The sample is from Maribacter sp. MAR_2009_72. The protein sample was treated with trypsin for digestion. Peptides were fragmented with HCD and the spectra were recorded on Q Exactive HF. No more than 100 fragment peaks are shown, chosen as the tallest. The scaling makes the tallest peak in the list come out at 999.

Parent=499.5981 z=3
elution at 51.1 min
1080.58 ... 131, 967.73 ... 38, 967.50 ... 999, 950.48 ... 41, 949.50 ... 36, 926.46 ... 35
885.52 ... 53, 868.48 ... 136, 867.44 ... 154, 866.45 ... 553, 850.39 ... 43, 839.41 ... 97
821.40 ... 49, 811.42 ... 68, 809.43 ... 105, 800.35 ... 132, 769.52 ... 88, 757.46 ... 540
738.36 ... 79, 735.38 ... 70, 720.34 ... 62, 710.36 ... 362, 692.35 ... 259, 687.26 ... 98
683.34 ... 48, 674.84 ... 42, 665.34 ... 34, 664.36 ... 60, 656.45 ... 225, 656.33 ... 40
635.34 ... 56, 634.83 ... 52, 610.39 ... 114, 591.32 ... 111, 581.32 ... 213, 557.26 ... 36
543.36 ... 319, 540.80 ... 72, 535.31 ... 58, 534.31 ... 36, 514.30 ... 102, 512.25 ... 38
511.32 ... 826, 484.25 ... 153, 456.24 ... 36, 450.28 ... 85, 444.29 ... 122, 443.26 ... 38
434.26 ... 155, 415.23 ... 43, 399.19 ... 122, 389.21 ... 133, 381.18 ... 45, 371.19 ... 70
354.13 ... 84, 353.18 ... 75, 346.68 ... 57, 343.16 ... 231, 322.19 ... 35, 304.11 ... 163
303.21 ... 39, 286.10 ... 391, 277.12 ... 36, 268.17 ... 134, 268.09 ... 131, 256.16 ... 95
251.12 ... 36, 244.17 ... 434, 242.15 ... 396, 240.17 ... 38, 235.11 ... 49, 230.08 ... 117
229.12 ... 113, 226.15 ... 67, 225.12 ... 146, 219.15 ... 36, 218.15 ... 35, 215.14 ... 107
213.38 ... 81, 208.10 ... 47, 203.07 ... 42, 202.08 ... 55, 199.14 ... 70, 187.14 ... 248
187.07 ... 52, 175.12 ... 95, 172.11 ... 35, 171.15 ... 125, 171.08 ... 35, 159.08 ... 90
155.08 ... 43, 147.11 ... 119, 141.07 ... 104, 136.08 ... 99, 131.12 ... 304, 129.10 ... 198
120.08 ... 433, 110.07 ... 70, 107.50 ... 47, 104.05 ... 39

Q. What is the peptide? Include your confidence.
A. LN[Deamidated]STITGVEMFRK (confidence 0.98)

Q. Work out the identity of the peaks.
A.
imm M	104.05
imm F	120.08
y1-H2O	129.10
y1	147.11
b2	229.12
int. N[Deamidated]ST-H2O	286.10
y2	303.21
int. N[Deamidated]ST	304.11
y5-H2O^2	346.68
b4-H2O	399.19
y3	450.28
y8^2	484.25
y9^2	540.80
y4	581.32
y10^2	591.32
y11^2	634.83
y11^2+i	635.34
y12^2	692.35
y5	710.36
y6	809.43
y7	866.45
y8-H2O	949.50
y8-NH3	950.48
y8	967.50
y9	1080.58

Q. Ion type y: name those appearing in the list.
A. y1, y2, y3, y4, y5, y6, y7, y8, y9, y10, y11 and y12.